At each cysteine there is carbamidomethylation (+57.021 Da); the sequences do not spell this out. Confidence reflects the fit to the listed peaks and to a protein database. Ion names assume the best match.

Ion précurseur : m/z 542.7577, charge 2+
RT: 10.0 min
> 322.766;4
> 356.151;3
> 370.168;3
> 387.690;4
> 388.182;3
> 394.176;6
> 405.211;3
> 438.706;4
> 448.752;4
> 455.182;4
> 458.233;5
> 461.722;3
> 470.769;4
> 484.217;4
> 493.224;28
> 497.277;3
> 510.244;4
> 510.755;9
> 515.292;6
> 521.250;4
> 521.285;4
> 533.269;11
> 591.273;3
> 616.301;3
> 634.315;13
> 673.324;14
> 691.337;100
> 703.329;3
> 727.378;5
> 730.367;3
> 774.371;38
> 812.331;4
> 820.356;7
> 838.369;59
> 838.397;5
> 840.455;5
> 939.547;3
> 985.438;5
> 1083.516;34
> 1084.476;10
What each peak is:
m/z 405.211: y3
m/z 533.269: y4
m/z 634.315: y5
m/z 691.337: y6
m/z 838.369: y7
m/z 985.438: y8
m/z 493.224: y8^2
m/z 394.176: b3
m/z 388.182: y3-NH3
m/z 616.301: y5-H2O
m/z 673.324: y6-H2O
m/z 774.371: y7-CH4SO
m/z 820.356: y7-H2O
m/z 484.217: y8-H2O^2
Leading candidate: VFM(+15.99)GTQTER - 99%
Elemental formula: C45H73N13O16S
Precursor error: -1.0 ppm
Backbone bonds with an ion: 6 of 8
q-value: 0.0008
Neutral mass: 1083.501 Da

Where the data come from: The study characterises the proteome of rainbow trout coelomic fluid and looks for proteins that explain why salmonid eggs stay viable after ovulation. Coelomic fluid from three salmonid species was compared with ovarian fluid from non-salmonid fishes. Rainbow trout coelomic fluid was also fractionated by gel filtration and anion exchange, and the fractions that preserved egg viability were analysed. Conditions of this sample: organism: Oncorhynchus mykiss. Protease for the digest: trypsin. Data acquired on timsTOF Pro.